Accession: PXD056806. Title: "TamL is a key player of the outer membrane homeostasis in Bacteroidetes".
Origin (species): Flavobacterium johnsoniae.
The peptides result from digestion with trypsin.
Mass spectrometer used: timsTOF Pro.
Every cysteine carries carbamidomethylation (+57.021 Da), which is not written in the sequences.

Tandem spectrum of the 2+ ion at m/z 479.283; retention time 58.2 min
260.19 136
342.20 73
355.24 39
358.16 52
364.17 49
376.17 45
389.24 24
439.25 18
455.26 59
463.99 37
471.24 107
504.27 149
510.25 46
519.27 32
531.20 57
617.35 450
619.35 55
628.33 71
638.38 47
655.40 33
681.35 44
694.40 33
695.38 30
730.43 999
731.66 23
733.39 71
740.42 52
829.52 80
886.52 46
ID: AGVLLDELK
Confidence in the match: very strong, 99%
Chemical formula: C43H76N10O14 | Calculated mass: 956.5542 Da | Intensity explained: 69% | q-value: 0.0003 | Protein match: Mannose-1-phosphate guanylyltransferase (GDP) (Fjoh_0355, A5FN33) | Residues: 194-202 | Order not shown by the fragments: G2-V3, L8-K9
Peaks accounted for: y2 (260.19); int LLD (342.20); int LDE (358.16); y3 (389.24); int LLDE (471.24); y4 (504.27); y5 (617.35); y6 (730.43); y8 (886.52)